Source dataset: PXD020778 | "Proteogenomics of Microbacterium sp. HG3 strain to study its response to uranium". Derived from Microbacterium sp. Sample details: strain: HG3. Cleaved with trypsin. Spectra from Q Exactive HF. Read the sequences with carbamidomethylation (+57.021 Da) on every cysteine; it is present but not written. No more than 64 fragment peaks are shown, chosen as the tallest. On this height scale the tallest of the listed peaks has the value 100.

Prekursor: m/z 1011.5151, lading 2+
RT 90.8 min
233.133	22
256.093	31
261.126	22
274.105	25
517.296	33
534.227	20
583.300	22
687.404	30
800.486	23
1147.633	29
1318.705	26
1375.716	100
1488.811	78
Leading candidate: GTDIM[Oxidation]LGGNAEFLAVQELK (confidence 0.90)
Precursor mass error: +0.8 ppm | Cleavages seen: 8 of 18 | Observed mass: 2021.016 Da | Residues the ladder does not order: G1-D3, I4-M5, G8-N9, A10-F12, A14-V15, Q16-K19
Peak assignments: 233.133 int. IM[Oxidation]-CO; 256.093 b3-H2O; 261.126 int. IM[Oxidation]; 274.105 b3; 517.296 y4; 534.227 b5; 687.404 y6; 800.486 y7; 1147.633 y10; 1318.705 y12; 1375.716 y13; 1488.811 y14